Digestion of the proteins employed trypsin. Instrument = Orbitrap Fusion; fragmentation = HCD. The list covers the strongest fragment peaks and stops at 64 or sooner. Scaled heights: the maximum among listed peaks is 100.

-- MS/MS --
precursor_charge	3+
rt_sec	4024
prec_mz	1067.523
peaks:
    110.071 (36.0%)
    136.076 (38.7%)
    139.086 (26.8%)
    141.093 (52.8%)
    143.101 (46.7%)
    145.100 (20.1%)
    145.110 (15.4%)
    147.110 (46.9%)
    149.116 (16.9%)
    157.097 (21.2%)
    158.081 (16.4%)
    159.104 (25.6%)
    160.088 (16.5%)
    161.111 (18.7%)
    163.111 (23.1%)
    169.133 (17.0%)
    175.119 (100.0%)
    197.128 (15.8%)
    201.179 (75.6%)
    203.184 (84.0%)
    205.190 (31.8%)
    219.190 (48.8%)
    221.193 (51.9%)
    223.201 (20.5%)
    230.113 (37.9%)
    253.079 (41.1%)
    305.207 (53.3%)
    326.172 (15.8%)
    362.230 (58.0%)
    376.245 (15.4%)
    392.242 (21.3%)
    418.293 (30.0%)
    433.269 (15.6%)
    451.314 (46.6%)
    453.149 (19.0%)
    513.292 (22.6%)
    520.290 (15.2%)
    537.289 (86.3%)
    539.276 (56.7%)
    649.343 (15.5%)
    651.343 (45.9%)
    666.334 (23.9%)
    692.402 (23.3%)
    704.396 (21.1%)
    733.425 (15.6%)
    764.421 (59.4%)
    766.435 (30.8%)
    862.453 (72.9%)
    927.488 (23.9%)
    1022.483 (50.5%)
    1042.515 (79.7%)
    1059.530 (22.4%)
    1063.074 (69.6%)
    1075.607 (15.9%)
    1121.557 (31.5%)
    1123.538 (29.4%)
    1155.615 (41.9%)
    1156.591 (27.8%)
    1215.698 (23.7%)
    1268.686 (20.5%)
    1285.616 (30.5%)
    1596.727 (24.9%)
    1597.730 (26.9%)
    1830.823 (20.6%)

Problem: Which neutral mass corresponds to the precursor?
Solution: 3199.547 Da, where the mass equals 3 times (m/z − 1.00728).

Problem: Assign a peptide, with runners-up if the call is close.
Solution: (+304.21)-SQMIYDIIDNSQGFYVC(+57.02)PVEPQHR
Est. probability: 0.99

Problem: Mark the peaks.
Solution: 175.12 y1, 537.29 y4, 1042.52 b6, 862.45 y7, 764.42 b4, 1022.48 y8, 651.34 b3, 1155.62 b7, 136.08 immonium Y, 110.07 immonium H, 1121.56 y9, 927.49 b5, 666.33 y5, 392.24 b1, 1268.69 b8, 326.17 int PVE

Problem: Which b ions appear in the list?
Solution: b1, b3, b4, b5, b6, b7 and b8.

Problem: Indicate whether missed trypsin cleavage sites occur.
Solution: None present.